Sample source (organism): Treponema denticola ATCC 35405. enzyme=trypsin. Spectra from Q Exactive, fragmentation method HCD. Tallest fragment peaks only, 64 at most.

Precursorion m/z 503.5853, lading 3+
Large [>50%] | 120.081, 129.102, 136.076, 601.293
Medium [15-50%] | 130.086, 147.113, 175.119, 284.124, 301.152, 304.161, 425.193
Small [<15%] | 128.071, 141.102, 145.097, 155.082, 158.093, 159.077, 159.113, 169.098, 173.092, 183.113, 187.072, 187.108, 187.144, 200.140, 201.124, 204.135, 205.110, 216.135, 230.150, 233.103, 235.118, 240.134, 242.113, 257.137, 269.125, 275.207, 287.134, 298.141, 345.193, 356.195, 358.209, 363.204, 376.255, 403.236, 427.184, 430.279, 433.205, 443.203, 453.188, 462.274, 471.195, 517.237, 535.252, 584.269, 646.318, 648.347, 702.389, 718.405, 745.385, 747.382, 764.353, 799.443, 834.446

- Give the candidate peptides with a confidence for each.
  #1 SKFVPGEYPAEER: 0.99

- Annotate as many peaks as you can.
  y1 (175.119), y2 (304.161), y3 (433.205), y5 (601.293), y5²⁺ (301.152), y6 (764.353), b2 (216.135), b3 (363.204), b4 (462.274), b7 (745.385), y1-NH3 (158.093), y2-NH3 (287.134), y5-NH3 (584.269), b3-H2O (345.193), int(PA-CO) (141.102), int(PG) (155.082), int(GE-CO) (159.077), int(PA) (169.098), int(GE) (187.072), int(PGE) (284.124), int(PAE) (298.141), int(PAEE) (427.184), F immonium (120.081), Y immonium (136.076)

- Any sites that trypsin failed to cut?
  Yes, 1; the enzyme did not cut after K2.